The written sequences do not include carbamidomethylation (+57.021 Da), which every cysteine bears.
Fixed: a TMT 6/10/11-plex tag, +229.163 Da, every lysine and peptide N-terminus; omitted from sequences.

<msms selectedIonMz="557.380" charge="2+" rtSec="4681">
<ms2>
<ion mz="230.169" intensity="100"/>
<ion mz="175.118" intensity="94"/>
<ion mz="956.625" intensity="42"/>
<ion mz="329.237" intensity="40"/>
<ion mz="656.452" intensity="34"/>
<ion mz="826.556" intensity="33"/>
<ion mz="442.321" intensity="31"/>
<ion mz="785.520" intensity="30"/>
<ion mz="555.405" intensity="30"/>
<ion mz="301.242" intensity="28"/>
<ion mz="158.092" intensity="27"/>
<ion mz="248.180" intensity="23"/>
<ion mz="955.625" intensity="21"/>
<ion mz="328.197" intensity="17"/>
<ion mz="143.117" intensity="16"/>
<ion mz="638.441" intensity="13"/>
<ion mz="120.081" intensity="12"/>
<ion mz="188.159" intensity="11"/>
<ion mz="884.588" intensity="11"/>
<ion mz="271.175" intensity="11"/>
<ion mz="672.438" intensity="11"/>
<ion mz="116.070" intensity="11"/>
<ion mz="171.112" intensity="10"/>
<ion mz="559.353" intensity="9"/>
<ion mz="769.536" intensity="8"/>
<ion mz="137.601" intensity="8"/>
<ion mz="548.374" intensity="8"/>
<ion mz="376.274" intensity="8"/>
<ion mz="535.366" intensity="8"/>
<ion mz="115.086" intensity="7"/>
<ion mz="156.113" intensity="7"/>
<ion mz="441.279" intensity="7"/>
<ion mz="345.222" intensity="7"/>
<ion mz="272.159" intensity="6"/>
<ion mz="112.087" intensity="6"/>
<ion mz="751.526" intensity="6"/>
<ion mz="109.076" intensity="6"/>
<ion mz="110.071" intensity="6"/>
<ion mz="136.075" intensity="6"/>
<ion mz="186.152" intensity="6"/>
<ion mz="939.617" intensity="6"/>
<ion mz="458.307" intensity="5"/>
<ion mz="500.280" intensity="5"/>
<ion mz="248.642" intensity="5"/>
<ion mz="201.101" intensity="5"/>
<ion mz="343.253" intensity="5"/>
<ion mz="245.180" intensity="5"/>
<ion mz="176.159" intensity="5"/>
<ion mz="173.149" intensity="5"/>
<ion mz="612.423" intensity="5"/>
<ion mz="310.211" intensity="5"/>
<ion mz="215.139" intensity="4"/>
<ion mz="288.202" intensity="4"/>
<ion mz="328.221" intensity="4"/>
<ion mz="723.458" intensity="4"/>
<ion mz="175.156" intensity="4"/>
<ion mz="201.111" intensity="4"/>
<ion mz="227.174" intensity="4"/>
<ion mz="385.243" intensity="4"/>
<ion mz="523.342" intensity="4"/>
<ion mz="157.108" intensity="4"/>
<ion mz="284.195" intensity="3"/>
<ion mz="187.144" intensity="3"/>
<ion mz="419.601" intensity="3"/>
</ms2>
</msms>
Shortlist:
- VLLTLGIR (firm, 99%)
Mods: only the fixed ones; Calculated monoisotopic mass: 1112.7484 Da; Bonds covered: 7 of 7; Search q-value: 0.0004; Protein: Cell cycle and apoptosis regulator protein 2 (Ccar2, Q8VDP4)
Annotated peaks: 230.169 intact tag, 175.118 y1, 329.237 b1, 656.452 b4, 826.556 b6, 442.321 b2, 785.520 y7, 555.405 b3, 301.242 a1, 158.092 y1-NH3, 328.197 y3-NH3, 143.117 LG-CO internal, 638.441 b4-H2O, 271.175 y2-NH3, 672.438 y6, 171.112 LG internal, 559.353 y5, 769.536 b5, 548.374 p-H2O++, 441.279 y4-NH3, 345.222 y3, 272.159 TLG internal, 112.087 imm(R-NH3), 751.526 b5-H2O, 458.307 y4, 310.211 LLT-H2O internal, 215.139 LT internal, 288.202 y2, 328.221 LLT internal, 227.174 LL internal, 385.243 LTLG internal, 157.108 y1-H2O, 284.195 LGI internal, 187.144 LT-CO internal

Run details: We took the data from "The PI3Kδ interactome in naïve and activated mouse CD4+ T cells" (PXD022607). Species sampled: Mus musculus. Sample conditions: material: CD4+ T cell blasts; extract: streptavidin affinity purification; mixed: p110δ-AviTag vs control pull-down, unstimulated vs TCR-stimulated. Protease for the digest: trypsin. The mass spectrometer used was Q Exactive Plus, with HCD as the fragmentation method.